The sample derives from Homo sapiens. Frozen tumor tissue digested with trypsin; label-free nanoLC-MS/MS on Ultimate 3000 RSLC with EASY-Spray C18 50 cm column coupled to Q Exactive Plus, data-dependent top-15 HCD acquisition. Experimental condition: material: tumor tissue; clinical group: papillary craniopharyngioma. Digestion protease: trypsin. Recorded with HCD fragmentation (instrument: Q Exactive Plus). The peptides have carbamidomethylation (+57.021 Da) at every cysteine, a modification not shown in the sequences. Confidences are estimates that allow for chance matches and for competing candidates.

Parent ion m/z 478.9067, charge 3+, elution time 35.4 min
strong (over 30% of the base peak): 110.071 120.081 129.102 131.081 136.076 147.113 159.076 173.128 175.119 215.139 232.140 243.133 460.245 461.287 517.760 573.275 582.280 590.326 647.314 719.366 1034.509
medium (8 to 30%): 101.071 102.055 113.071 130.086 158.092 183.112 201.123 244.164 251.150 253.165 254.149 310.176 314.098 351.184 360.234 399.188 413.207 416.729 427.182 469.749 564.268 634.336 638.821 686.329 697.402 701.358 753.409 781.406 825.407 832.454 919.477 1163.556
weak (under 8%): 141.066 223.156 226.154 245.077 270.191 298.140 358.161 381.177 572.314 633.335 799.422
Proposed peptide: ASLEN(+0.98)SLEETKGR
How sure: very strong
Calculated monoisotopic mass: 1433.6998 Da; Precursor mass error: -1.1 ppm; Explained intensity: 63%; Order taken from the database: A1-S2
What each peak is: 173.128 = SL-CO internal; 719.366 = y6; 582.280 = y10++; 573.275 = y10-H2O++; 590.326 = y5; 517.760 = y9++; 131.081 = a2; 175.119 = y1; 460.245 = y8++; 215.139 = LE-CO internal; 461.287 = y4; 159.076 = b2; 232.140 = y2; 1034.509 = y9; 243.133 = LE internal; 832.454 = y7; 201.123 = SL internal; 919.477 = y8; 638.821 = y11++; 254.149 = b3-H2O; 102.055 = Imm-E; 416.729 = y7++; 158.092 = y1-NH3; 360.234 = y3; 183.112 = SL-H2O internal; 1163.556 = y10; 701.358 = y6-H2O; 351.184 = y6-H2O++; 244.164 = a3; 358.161 = LEN(+0.98) internal; 141.066 = b2-H2O; 572.314 = y5-H2O; 245.077 = EN(+0.98) internal